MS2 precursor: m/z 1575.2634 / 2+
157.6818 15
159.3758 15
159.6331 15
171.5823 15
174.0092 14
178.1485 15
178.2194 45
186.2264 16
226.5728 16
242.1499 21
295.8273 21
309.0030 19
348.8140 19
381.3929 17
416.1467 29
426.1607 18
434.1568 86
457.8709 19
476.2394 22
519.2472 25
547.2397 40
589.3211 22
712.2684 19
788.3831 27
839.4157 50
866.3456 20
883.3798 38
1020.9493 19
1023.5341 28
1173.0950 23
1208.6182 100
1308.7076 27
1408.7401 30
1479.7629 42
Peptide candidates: {"(ac)-EFDIQIPDDQAENIATVGQAISYIEEAK": "40%"}
Precursor neutral mass: 3148.512 Da
Annotation: 242.1499 [IQ internal], 416.1467 [b3-H2O], 434.1568 [b3], 476.2394 [y4], 519.2472 [a4], 547.2397 [b4], 589.3211 [y5], 788.3831 [b6], 839.4157 [y7], 1023.5341 [y9], 1208.6182 [y11], 1408.7401 [y13], 1479.7629 [y14]

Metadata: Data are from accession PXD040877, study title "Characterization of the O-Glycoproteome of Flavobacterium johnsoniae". Biological source: Flavobacterium johnsoniae UW101. The digest was prepared with trypsin. What were the spectra measured on? Orbitrap Fusion Lumos.